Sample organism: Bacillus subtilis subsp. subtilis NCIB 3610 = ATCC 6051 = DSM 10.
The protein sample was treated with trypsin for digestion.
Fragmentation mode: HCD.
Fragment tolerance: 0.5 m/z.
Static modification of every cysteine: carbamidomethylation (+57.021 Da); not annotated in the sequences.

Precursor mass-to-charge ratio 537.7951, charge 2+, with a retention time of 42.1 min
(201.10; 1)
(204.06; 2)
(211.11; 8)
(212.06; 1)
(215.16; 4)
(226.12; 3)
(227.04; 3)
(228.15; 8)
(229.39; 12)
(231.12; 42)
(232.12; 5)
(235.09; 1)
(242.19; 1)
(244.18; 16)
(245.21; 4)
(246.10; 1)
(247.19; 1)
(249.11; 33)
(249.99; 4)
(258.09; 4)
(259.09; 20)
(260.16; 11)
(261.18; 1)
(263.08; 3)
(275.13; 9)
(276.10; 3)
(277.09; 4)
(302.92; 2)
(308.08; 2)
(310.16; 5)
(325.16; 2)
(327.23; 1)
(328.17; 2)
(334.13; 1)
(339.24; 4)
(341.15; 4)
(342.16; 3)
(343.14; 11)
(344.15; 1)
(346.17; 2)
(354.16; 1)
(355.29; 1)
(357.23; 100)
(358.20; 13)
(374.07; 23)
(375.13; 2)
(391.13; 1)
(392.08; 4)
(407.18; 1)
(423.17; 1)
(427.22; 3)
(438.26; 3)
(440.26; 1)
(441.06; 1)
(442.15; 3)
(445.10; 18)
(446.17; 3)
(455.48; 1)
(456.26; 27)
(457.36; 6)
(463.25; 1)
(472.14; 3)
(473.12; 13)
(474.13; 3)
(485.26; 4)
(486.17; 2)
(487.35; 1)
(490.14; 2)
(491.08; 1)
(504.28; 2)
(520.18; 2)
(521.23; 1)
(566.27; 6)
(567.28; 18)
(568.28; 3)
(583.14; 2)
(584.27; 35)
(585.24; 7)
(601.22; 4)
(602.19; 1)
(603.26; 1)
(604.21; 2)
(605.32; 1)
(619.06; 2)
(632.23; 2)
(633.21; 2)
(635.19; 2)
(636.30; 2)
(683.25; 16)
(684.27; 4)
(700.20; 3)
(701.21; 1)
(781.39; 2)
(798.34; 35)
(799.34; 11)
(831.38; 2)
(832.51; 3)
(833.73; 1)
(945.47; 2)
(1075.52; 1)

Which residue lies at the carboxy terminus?
It is lysine (K).

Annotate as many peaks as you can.
260.16 (y(2)), 357.23 (y(3)), 456.26 (y(4)), 584.27 (y(5)), 683.25 (y(6)), 798.34 (y(7)), 277.09 (b(2)), 392.08 (b(3)), 339.24 (y(3)-H2O), 438.26 (y(4)-H2O), 566.27 (y(5)-H2O), 567.28 (y(5)-NH3), 781.39 (y(7)-NH3), 259.09 (b(2)-H2O), 374.07 (b(3)-H2O), 473.12 (b(4)-H2O), 601.22 (b(5)-H2O), 700.20 (b(6)-H2O), 249.11 (a(2)), 358.20 (y(3) iso1), 375.13 (b(3)-H2O iso1), 457.36 (y(4) iso1), 474.13 (b(4)-H2O iso1), 568.28 (y(5)-NH3 iso1), 585.24 (y(5) iso1), 684.27 (y(6) iso1), 799.34 (y(7) iso1)

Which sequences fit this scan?
EFDVQVPLK
Confidence: 99%

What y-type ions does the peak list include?
y2, y3, y4, y5, y6 and y7.

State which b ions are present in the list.
b2 and b3.